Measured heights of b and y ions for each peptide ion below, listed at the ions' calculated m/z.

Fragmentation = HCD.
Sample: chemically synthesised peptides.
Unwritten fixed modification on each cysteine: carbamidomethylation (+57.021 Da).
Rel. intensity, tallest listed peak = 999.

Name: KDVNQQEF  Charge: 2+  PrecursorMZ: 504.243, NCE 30
166.086 999 y1
244.129 70 b2
293.153 250 b5++
295.129 50 y2
343.198 270 b3
421.704 60 b7++
423.187 40 y3
457.241 80 b4
551.246 50 y4
585.299 210 b5
713.358 320 b6
842.400 440 b7

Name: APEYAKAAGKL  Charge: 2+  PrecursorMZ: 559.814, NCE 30
132.102 20 y1
169.097 180 b2
260.197 40 y2
298.140 160 b3
317.218 40 y3
388.255 40 y4
411.248 20 y8++
461.203 50 b4
475.769 70 y9++
494.267 240 b10++
524.295 999 y10++
532.240 50 b5
587.388 80 y6
658.425 130 y7
660.335 30 b6
731.372 30 b7
802.409 50 b8
821.488 190 y8
859.431 40 b9
950.531 180 y9
1047.583 20 y10

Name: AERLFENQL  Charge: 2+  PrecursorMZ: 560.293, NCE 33
132.102 150 y1
201.087 80 b2
260.160 80 y2
309.174 20 b5++
357.188 330 b3
373.695 80 b6++
374.203 60 y3
430.717 160 b7++
470.272 210 b4
494.746 70 b8++
617.341 629 b5
746.383 999 b6
763.398 160 y6
860.426 779 b7
919.500 30 y7
988.485 290 b8

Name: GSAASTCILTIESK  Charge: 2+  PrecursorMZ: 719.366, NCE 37
145.061 232 b2
147.113 279 y1
216.098 929 b3
234.145 999 y2
287.135 256 b4
363.187 627 y3
374.167 70 b5
476.271 581 y4
482.263 23 y8++
577.319 953 y5
690.403 837 y6
803.487 441 y7
963.518 372 y8
1064.566 232 y9
1151.598 302 y10
1222.635 93 y11

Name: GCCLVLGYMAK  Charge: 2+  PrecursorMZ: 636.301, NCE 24
147.113 310 y1
218.059 470 b2
218.150 230 y2
349.190 140 y3
378.090 400 b3
491.174 280 b4
512.254 140 y4
527.775 400 y9++
569.275 769 y5
590.242 190 b5
682.359 999 y6
703.327 150 b6
781.428 829 y7
894.512 480 y8
923.411 90 b8
1054.542 799 y9

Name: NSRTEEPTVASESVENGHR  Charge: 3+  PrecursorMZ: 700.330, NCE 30
312.178 40 y2
369.199 50 y3
399.696 50 y7++
407.688 70 b7++
458.212 210 b8++
483.242 210 y4
507.746 430 b9++
543.265 410 b10++
588.274 50 b5
592.786 50 y11++
612.285 410 y5
691.837 220 y13++
711.353 260 y6
717.316 460 b6
798.385 699 y7
871.403 40 y16++
915.417 519 b8
927.428 280 y8
1014.485 999 b9
1085.522 679 b10
1184.565 140 y11
1301.597 40 b12

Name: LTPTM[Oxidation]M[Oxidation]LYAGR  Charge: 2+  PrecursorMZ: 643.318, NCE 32
175.119 20 y1
215.139 90 b2
232.140 40 y2
303.178 70 y3
437.202 40 y7++
466.241 90 y4
487.725 70 y8++
536.252 999 y9++
560.275 10 b5
579.325 60 y5
586.776 70 y10++
726.360 70 y6
873.396 70 y7
974.443 70 y8
1071.496 140 y9

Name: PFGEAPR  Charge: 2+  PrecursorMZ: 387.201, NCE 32
175.119 180 y1
245.128 70 b2
272.172 110 y2
302.150 30 b3
343.209 330 y3
431.193 10 b4
472.251 60 y4
529.273 949 y5
676.341 999 y6

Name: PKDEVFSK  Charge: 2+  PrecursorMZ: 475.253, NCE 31
147.113 310 y1
226.155 270 b2
234.145 370 y2
341.182 120 b3
381.213 250 y3
426.727 280 y7++
470.225 70 b4
480.282 140 y4
569.293 110 b5
609.324 210 y5
716.361 100 b6
724.351 999 y6
803.393 60 b7
852.446 559 y7

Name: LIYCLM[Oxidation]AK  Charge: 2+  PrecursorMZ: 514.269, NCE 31
147.113 20 y1
218.150 30 y2
227.175 240 b2
365.185 110 y3
401.185 130 y6++
478.269 200 y4
638.300 310 y5
801.363 999 y6
914.447 130 y7

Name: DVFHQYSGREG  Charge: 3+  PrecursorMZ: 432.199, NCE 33
205.082 20 y2
215.103 260 b2
253.122 30 y5++
334.654 20 y6++
361.183 30 y3
398.683 20 y7++
418.204 410 y4
467.212 909 y8++
467.706 400 b8++
499.230 30 b4
505.237 689 y5
540.747 400 y9++
627.289 40 b5
668.300 659 y6
796.358 999 y7
933.417 20 y8